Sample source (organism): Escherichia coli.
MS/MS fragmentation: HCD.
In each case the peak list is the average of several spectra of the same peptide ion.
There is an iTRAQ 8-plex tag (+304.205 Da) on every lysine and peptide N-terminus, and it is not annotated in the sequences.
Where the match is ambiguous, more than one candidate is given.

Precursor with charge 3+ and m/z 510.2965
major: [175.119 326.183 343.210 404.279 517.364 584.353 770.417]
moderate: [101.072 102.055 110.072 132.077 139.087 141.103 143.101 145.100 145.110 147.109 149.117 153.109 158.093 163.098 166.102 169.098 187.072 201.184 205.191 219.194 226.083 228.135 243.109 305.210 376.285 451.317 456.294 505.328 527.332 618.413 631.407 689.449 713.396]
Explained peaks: imm. Q 101.072, imm. E 102.055, int(PA-CO) 141.103, y1-NH3 158.093, int(PA) 169.098, y1 175.119, int(GE) 187.072, int(IN) 228.135, int(NQ) 243.109, tag ion 305.210, y3-NH3 326.183, y3 343.210, a1 376.285, b1 404.279, y4 456.294, b2 517.364, y5 527.332, y6 584.353, b3 631.407, y7 713.396, y8 770.417
Sequence: VINQGEGAIPAR
Match confidence: 99%
Next best: n/a
PTMs: only the fixed ones
Elemental formula: C59[13C]7H113N20[15N]O20
Calculated monoisotopic mass: 1527.8676 Da
Bonds covered: 10 of 11
From protein: FKBP-type 22 kDa peptidyl-prolyl cis-trans isomerase (fklB, P0A9L3)
Position in protein: 108-119
Order not shown by the fragments: P10-A11